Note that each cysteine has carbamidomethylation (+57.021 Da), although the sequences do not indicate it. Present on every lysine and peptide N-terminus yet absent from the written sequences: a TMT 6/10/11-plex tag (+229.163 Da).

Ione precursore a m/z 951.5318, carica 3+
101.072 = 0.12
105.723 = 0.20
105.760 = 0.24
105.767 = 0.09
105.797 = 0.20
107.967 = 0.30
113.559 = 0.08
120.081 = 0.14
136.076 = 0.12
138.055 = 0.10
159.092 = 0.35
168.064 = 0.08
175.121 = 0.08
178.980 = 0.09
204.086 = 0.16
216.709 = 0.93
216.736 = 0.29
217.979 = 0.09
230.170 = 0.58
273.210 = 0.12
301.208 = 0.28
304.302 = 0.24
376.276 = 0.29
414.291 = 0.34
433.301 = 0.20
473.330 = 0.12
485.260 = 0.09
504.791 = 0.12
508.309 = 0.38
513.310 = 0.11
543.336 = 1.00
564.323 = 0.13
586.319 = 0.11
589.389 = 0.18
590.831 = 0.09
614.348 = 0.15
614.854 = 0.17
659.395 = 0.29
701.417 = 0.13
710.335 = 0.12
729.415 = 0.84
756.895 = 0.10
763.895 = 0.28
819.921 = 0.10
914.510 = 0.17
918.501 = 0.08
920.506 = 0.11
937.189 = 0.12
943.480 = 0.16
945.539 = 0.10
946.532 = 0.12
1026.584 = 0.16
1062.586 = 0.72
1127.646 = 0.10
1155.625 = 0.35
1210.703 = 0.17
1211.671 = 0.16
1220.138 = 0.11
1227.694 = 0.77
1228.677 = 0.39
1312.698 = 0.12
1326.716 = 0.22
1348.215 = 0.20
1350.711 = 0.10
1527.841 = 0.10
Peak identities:
- 101.072: immonium Q
- 159.092: immonium W
- 230.170: tag ion
- 273.210: a1
- 301.208: b1
- 376.276: y1
- 414.291: b2
- 433.301: y2
- 508.309: y7^2+
- 543.336: b3
- 614.348: y9^2+
- 614.854: y9^2+ 13C
- 659.395: y4
- 701.417: a4
- 729.415: b4
- 1026.584: b7
- 1062.586: y17^2+
- 1155.625: y18^2+
- 1220.138: y19^2+
- 1227.694: y9
- 1326.716: b10
Proposed peptide: ALEWPSLTAQWLPDVTRPEGK - 99%
Mods: only the fixed ones; Monoisotopic mass: 2851.5638 Da; Error: +3.4 ppm; Bonds covered: 11 of 20; Measured neutral mass: 2851.574 Da

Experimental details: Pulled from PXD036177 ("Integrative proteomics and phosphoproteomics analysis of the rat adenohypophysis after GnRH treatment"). The sample analysed here came from Rattus norvegicus. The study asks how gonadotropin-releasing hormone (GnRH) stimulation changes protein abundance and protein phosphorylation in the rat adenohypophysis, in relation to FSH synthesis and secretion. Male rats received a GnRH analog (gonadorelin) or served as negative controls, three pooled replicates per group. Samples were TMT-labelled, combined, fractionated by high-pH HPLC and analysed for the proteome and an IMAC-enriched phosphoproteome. Conditions of this sample: material: adenohypophysis; multiplexed conditions: negative control and GnRH (gonadorelin) treated. Proteins were cut into peptides with trypsin. Which instrument and fragmentation? Q Exactive HF and HCD.